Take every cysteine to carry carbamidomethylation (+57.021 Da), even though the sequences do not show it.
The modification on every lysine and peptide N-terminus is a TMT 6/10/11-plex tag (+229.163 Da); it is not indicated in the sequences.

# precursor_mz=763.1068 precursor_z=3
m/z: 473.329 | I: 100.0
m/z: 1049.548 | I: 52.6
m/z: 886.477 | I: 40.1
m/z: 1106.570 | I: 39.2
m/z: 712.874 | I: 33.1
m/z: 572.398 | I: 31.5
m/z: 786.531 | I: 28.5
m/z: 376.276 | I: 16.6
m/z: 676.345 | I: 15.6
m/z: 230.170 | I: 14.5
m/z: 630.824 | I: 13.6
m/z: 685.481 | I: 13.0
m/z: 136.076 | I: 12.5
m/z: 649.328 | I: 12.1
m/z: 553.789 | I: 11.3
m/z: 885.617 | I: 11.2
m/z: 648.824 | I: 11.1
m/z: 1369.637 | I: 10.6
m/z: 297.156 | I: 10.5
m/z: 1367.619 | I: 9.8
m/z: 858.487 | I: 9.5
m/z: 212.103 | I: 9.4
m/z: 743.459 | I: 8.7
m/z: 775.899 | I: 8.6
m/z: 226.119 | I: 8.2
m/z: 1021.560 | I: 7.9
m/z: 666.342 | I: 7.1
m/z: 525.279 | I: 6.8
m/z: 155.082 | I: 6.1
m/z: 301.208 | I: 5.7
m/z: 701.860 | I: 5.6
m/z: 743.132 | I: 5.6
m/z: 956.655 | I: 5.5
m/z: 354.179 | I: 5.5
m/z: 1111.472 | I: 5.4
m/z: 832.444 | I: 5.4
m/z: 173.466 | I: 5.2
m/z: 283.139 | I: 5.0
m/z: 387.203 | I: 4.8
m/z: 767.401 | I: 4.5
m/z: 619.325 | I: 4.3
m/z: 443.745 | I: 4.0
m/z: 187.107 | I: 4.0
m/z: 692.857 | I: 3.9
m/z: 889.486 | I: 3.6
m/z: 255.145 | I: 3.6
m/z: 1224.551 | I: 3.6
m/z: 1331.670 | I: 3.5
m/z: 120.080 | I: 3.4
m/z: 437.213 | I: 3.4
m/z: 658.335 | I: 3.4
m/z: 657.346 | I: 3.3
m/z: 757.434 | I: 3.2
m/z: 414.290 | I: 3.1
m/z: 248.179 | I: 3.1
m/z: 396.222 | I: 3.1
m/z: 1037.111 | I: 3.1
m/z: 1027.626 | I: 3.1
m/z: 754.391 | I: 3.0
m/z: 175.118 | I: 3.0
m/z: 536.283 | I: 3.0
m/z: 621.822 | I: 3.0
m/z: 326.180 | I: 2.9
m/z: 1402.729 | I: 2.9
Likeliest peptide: AGSSSGPLYGPGAAVTIVPK
Certainty: confident
Modified residues: only the fixed ones | Formula: C98[13C]8H173N23[15N]2O30 | Theoretical neutral mass: 2286.2989 Da | Matched intensity: 63% | Cleavages seen: 13 of 19 | Order not fixed by the main ion series: G2-S5, P7-L8, P11-A13
Ions assigned:
y1 +K: 376.276
y2 +P: 473.329
y3 +V: 572.398
y4 +I: 685.481
y5 +T: 786.531
b1 +A: 301.208
b5: 619.325
b6 +G: 676.345
b8 +PL: 886.477
b9 +Y: 1049.548
b10 +G: 1106.570
b13 +PGA: 1331.670
b14 +A: 1402.729
b6-18: 658.335
a8: 858.487
precursor-17^3+: 757.434
GP internal: 155.082
GPG internal: 212.103
PGA internal: 226.119
GPGA internal: 283.139
PGAA internal: 297.156
PGAAV internal: 396.222
imm. Y: 136.076
cleaved tag: 230.170

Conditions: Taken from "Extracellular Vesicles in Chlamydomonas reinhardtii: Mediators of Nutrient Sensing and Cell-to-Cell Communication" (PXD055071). Origin (species): Chlamydomonas reinhardtii. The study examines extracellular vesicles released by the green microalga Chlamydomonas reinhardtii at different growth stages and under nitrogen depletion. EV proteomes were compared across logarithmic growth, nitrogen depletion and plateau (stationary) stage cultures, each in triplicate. Cells grown in TAP or nitrogen-free TAP under continuous light at 25 °C; extracellular vesicles isolated from culture medium and proteins analysed by LC-MS/MS on an Orbitrap Fusion. The sample: material: extracellular vesicles from culture medium. Digestion protease: trypsin. Data were collected with HCD fragmentation on Orbitrap Fusion.